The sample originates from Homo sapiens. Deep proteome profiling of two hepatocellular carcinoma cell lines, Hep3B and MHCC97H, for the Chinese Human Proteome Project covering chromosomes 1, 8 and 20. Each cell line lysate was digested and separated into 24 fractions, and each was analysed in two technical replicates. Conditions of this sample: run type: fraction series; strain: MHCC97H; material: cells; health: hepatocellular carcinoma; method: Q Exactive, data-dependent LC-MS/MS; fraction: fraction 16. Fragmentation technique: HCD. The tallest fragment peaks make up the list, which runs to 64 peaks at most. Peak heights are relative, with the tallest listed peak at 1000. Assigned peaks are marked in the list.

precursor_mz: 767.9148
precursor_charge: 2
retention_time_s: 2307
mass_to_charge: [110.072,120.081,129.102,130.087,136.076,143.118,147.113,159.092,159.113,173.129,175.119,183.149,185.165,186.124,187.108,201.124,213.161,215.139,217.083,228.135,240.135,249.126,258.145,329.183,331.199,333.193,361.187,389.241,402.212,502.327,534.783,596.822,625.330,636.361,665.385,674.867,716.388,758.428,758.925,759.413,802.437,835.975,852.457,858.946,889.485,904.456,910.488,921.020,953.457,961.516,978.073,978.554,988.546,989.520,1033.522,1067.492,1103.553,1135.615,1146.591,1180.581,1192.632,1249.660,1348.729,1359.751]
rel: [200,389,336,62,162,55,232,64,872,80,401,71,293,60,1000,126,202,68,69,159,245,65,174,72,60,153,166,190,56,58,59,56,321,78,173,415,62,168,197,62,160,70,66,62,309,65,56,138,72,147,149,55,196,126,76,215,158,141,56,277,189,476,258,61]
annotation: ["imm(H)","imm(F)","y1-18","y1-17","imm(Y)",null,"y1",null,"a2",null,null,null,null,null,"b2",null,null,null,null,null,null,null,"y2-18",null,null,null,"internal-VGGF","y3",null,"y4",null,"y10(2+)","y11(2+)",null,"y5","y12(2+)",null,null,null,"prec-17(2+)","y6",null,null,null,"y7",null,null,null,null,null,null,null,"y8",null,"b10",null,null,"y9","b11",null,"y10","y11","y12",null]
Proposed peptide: SVVGGFVSHYLLEK
Probability: 99%
Close rivals: none
Precursor mass error: -2.7 ppm | Explained intensity: 60% | Bond coverage: 11 of 13 | Residues whose order the peaks leave open: S1-V2, L12-E13